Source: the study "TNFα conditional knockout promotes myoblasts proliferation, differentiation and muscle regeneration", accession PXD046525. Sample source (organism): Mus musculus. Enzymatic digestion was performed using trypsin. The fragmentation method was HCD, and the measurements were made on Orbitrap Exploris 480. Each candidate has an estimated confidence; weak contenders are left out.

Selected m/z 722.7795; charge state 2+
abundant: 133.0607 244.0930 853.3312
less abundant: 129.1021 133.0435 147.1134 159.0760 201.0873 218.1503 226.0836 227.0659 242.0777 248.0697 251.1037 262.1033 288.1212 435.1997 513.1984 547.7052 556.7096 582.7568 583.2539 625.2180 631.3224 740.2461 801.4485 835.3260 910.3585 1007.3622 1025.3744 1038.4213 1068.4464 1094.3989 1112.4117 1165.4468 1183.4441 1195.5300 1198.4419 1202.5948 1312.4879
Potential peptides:
* EHDNEDLGDSAEN	secure, 99%
PTMs: none; Theoretical neutral mass: 1443.5386 Da; Matched intensity: 64%; Protein match: Histidine-rich calcium-binding protein (Hrc, Q9WVE4); Position in protein: 120-132; Neutral mass: 1443.544 Da
Explained peaks: 133.0607 [y1] | 244.0930 [y2-18] | 853.3312 [b7] | 740.2461 [b6] | 1025.3744 [b9] | 1165.4468 [b11-18] | 1094.3989 [b10-18] | 1112.4117 [b10] | 1312.4879 [b12] | 1183.4441 [b11] | 547.7052 [b10-18^2] | 201.0873 [internal-AE] | 262.1033 [y2] | 910.3585 [b8] | 625.2180 [b5] | 556.7096 [b10^2] | 835.3260 [b7-18] | 1007.3622 [b9-18] | 159.0760 [internal-SA] | 513.1984 [b9^2] | 288.1212 [internal-SAE]